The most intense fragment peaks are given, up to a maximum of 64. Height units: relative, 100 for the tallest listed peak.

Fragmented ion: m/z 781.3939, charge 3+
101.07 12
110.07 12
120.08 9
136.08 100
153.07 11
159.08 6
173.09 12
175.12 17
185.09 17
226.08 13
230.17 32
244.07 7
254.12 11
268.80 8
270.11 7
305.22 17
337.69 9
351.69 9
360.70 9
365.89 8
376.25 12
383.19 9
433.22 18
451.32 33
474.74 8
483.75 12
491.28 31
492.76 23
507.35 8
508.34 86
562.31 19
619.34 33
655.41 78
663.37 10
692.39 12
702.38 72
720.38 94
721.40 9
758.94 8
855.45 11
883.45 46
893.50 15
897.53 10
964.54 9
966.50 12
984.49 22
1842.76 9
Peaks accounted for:
101.07 → Q immonium
120.08 → F immonium
136.08 → Y immonium
159.08 → internal GT
173.09 → internal TA
305.22 → intact tag
376.25 → b1
451.32 → y1
491.28 → b2
508.34 → y2
562.31 → b3
619.34 → b4
655.41 → y3
692.39 → a5
702.38 → b5-H2O
720.38 → b5
855.45 → a6
883.45 → b6
897.53 → y5
966.50 → b7-H2O
984.49 → b7
Ranked matches:
1. [TMTpro]-ADAGTYTC[Carbamidomethyl]TAENQFGK[TMTpro] (confident, 99%)
PTMs: a TMTpro tag on the N-terminus, carbamidomethylation on C8 and a TMTpro tag on K16; Elemental formula: C88[13C]14H158N22[15N]4O34S; Bonds covered: 11 of 15; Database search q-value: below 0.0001; Source protein: Contactin-3 (Cntn3, Q07409); Residues: 472-487; Organism: Mus musculus; Neutral mass: 2341.160 Da; Stretches of unproven order: C8-E11, N12-Q13

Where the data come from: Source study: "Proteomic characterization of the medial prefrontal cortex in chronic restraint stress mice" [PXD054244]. Species: Mus musculus. Medial prefrontal cortex lysed in SDS buffer with protease inhibitors, reduced with DTT, alkylated with iodoacetamide, acetone precipitated, digested, TMT labelled; LC-MS/MS on Orbitrap Fusion Lumos. The sample: material: medial prefrontal cortex. Proteolytic enzyme: trypsin. Analysis was carried out on Orbitrap Fusion Lumos.